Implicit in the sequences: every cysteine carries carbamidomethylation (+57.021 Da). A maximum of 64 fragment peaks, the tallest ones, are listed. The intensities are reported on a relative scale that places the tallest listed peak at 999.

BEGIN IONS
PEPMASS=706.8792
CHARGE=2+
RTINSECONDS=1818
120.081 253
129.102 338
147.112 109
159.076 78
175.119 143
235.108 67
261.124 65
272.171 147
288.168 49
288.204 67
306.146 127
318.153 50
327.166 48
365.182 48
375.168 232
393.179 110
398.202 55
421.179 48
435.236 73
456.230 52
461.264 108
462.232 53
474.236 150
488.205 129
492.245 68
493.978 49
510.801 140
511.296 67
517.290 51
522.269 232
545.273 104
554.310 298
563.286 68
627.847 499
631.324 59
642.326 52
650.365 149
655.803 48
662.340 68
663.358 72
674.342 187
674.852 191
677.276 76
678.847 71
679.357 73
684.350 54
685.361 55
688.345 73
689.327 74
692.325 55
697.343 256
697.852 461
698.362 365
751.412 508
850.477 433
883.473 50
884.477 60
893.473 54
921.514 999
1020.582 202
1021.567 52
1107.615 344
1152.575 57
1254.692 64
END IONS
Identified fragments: 175.119 [y1 +R]; 272.171 [y2 +P]; 435.236 [y3 +Y]; 522.269 [y4 +S]; 650.365 [y5 +K]; 751.412 [y6 +T]; 850.477 [y7 +V]; 921.514 [y8 +A]; 461.264 [y8^2+]; 1020.582 [y9 +V]; 510.801 [y9^2+]; 1107.615 [y10 +S]; 554.310 [y10^2+]; 1254.692 [y11 +F]; 627.847 [y11^2+]; 663.358 [y12^2+ +A]; 159.076 [b2 +SA]; 306.146 [b3 +F]; 393.179 [b4 +S]; 492.245 [b5 +V]; 563.286 [b6 +A]; 375.168 [b4-H2O]; 474.236 [b5-H2O]; 545.273 [b6-H2O]; 365.182 [a4]; 698.362 [prec-NH3^2+]; 235.108 [int FS]; 261.124 [int YP]; 120.081 [imm F]
Assignment: SAFSVAVTKSYPR, probability 99%
Modified residues: none
Formula: C64H101N17O19
Explained intensity: 65%
Measured neutral mass: 1411.744 Da
Order taken from the database: none

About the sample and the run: The method of fragmentation was HCD. Source: synthetic peptides.